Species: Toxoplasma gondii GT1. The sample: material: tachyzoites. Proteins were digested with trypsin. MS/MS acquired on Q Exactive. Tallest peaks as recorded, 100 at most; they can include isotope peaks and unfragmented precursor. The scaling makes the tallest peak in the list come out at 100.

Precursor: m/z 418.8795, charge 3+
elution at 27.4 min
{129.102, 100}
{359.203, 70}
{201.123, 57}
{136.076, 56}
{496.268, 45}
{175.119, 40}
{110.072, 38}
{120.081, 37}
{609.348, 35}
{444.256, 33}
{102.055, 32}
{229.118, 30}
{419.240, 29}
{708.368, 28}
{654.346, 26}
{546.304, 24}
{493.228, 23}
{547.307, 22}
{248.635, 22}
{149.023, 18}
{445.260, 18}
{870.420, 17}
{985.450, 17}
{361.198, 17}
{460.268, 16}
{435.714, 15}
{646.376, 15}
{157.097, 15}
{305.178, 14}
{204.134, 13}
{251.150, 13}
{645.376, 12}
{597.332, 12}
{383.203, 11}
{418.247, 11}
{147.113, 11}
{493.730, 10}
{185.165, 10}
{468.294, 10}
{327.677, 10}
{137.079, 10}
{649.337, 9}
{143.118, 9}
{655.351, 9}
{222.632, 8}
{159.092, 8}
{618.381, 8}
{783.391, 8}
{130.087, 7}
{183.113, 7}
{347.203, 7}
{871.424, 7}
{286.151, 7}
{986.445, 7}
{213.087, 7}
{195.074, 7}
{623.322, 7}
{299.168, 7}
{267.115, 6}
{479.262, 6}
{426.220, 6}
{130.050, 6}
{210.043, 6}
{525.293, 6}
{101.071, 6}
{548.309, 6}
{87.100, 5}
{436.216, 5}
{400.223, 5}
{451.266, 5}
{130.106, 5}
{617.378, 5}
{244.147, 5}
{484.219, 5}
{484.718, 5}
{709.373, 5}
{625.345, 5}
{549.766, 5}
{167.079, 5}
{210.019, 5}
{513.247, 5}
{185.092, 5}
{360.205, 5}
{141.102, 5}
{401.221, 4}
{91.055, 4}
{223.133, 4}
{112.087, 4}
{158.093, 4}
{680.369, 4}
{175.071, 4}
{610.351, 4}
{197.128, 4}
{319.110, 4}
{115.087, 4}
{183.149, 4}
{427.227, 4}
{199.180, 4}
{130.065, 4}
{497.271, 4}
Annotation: 175.119 = y1, 361.198 = y2, 460.268 = y3, 299.168 = y4++, 654.346 = y5, 327.677 = y5++, 783.391 = y6, 870.420 = y7, 435.714 = y7++, 985.450 = y8, 493.228 = y8++, 549.766 = y9++, 157.097 = b2, 158.093 = y1-NH3, 484.219 = y8-H2O++, 129.102 = a2, 102.055 = E immonium, 110.072 = H immonium, 112.087 = R-NH3 immonium, 159.092 = W immonium, 436.216 = y7++ iso1, 484.718 = y8-H2O++ iso1, 493.730 = y8++ iso1, 655.351 = y5 iso1, 871.424 = y7 iso1, 986.445 = y8 iso1
Candidate: GVIDSEGHVWR
Chance of being right: 0.99
Runners-up: none found
Modifications: none; Formula: C55H83N17O17; Precursor error: +1.1 ppm; Matched intensity: 33%; Bond coverage: 9 of 10; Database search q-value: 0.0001; Protein: HEAT repeat-containing protein (TGGT1_229180, S7V226); Taxon: Toxoplasma gondii; Residues the ladder does not order: G1-V2
Looks chimeric with: RFIEVYPATR/3 at m/z 417.90, with 347.203 = y3, 444.256 = y4, 546.304 = b4, 645.376 = b5